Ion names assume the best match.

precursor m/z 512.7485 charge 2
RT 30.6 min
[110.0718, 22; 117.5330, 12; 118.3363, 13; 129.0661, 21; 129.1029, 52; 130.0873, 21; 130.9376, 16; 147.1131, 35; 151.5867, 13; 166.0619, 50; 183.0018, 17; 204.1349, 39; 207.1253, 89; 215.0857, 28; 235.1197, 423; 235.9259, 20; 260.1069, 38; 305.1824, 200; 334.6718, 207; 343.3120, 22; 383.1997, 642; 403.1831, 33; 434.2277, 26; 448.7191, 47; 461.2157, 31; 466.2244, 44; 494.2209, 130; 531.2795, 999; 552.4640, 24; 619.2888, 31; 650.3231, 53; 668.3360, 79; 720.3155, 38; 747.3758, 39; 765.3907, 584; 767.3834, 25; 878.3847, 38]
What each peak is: 147.1131 y1; 204.1349 y2; 305.1824 y3; 434.2277 y4; 531.2795 y5; 668.3360 y6; 334.6718 y6 2+; 765.3907 y7; 383.1997 y7 2+; 448.7191 y8 2+; 129.0661 b2; 260.1069 b3; 494.2209 b5; 720.3155 b7; 878.3847 b9; 129.1029 y1-H2O; 130.0873 y1-NH3; 650.3231 y6-H2O; 747.3758 y7-H2O; 466.2244 a5; 207.1253 int(PH-CO); 235.1197 int(PH); 461.2157 int(PHPE); 619.2888 int(PHPETG); 110.0718 imm. H
Peptide call: AGMPHPETGK
Confidence: almost certain, 99%
Precursor error: +1.6 ppm; Share of listed intensity explained: 93%; Backbone bonds with an ion: 8 of 9; From protein: Bifunctional 3'-phosphoadenosine 5'-phosphosulfate synthase 1 (PAPSS1, O43252); Residues: 525-534; Precursor neutral mass: 1023.482 Da

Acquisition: Species of origin: Homo sapiens. Fragmentation | HCD.